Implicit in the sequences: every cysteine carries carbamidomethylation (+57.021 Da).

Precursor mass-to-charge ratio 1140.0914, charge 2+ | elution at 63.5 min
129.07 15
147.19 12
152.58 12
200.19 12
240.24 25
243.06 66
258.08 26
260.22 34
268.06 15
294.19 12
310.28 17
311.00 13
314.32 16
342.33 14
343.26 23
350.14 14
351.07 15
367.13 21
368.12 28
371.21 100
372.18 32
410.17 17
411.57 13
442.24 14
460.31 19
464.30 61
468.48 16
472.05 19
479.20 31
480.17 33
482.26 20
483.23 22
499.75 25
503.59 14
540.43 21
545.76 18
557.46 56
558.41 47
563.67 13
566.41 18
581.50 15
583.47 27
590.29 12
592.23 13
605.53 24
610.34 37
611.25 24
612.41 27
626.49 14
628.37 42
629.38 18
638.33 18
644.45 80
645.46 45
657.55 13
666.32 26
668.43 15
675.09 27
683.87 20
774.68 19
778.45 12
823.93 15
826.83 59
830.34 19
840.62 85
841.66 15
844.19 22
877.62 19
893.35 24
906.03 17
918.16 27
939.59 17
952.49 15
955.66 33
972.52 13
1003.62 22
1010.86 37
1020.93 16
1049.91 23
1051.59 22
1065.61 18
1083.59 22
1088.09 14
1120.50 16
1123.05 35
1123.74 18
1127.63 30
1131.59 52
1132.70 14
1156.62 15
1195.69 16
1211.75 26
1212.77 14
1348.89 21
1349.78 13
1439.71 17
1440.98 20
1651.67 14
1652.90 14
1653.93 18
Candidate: LEQVGTPDEVQENPVSPTVLK (near certain, 99%)
Modified residues: none
Elemental formula: C99H163N25O36
Error: -0.4 ppm
Backbone bonds with an ion: 10 of 20
Neutral mass: 2278.168 Da
Order not shown by the fragments: L1-E2, V4-T6, P7-V10, Q11-N13, P14-V15, T18-V19
Ion assignments:
- 129.07: y1-H2O+
- 147.19: y1+
- 243.06: b2+
- 260.22: y2+
- 342.33: y3-NH3+
- 343.26: a3+
- 371.21: b3+
- 372.18: b3+ isotope
- 460.31: y4+
- 557.46: y5+
- 610.34: b6-H2O+
- 628.37: b6+
- 629.38: b6+ isotope
- 644.45: y6+
- 645.46: y6+ isotope
- 826.83: y15++
- 840.62: y8+
- 841.66: y8+ isotope
- 952.49: b9-NH3+
- 1051.59: b10-NH3+
- 1065.61: y10-H2O+
- 1083.59: y10+ or y20++
- 1211.75: y11+
- 1212.77: y11+ isotope
- 1439.71: b13+

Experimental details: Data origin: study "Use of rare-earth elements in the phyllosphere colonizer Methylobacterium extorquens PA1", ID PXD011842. The analysed material came from Methylorubrum extorquens PA1. The sample: strain: PA1; material: bacterial cells. The proteins had been digested by trypsin. Setup: Orbitrap Fusion, HCD. Expect fragment mass errors of up to 0.5 m/z.